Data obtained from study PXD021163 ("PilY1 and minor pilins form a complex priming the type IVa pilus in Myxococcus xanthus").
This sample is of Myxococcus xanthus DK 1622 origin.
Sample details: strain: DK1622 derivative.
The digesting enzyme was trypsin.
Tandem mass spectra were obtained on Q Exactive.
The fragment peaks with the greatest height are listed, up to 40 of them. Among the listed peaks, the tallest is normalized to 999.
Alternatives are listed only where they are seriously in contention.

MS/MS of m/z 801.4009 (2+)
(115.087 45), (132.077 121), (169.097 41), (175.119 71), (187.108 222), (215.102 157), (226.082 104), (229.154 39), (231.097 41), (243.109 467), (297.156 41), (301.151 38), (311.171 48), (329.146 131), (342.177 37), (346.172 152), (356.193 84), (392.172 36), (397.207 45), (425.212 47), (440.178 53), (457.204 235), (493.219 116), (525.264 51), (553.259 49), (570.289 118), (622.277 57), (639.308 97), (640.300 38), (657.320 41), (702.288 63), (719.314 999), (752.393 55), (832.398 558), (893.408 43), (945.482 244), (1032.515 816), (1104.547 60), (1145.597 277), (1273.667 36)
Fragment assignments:
y1	175.119
a2	187.108
b2	215.102
int. ET	231.097
int. NQ	243.109
a3	301.151
b3	329.146
int. VNQ	342.177
int. NQL	356.193
y3	392.172
b4-NH3	440.178
b4	457.204
y4	493.219
b5-NH3	553.259
b5	570.289
b6-H2O	639.308
b6-NH3	640.300
b6	657.320
y6-NH3	702.288
y6	719.314
b7-H2O	752.393
y7	832.398
y8	945.482
y9	1032.515
y10	1145.597
y11	1273.667
Peptide: DVNQLSILPETC[+57.0215]GR
Estimated probability: 99%
Precursor mass error: -0.4 ppm | Protein: DUF1302 domain-containing protein (MXAN_2659, Q1D8Z5) | Protein positions: 428-441 | Organism: Myxococcus xanthus